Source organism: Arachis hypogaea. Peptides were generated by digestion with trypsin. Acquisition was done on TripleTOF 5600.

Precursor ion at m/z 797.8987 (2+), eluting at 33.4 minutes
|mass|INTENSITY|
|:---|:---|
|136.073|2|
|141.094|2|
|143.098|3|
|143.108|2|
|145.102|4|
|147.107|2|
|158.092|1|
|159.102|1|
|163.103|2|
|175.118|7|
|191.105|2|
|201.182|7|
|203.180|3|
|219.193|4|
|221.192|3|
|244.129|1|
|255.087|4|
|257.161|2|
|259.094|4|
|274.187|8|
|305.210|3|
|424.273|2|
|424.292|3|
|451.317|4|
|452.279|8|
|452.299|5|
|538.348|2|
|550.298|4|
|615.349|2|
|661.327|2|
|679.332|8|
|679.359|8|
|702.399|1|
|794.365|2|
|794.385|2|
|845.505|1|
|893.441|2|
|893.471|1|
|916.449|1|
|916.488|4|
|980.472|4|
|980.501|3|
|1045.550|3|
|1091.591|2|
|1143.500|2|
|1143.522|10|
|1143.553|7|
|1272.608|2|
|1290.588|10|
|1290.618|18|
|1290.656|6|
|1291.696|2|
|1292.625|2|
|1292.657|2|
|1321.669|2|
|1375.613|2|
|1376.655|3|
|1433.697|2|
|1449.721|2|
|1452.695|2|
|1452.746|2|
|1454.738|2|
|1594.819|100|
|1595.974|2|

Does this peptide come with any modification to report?
Yes. On the peptide: an iTRAQ 8-plex tag on the N-terminus.

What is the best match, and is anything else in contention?
(+304.21)-FYSVDEFEVR
How sure: almost certain

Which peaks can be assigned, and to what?
y1 175.118, y2 274.187, y4 550.298, y5 679.332, y6 794.365, y7 893.441, y8 980.472, y9 1143.522, b1 452.279, b2 615.349, b5 916.488, y1-NH3 158.092, y2-NH3 257.161, y5-H2O 661.327, a1 424.292, Imm-Y 136.073, whole tag 305.210

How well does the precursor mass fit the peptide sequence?
Expected m/z 797.9064; deviation -9.6 ppm.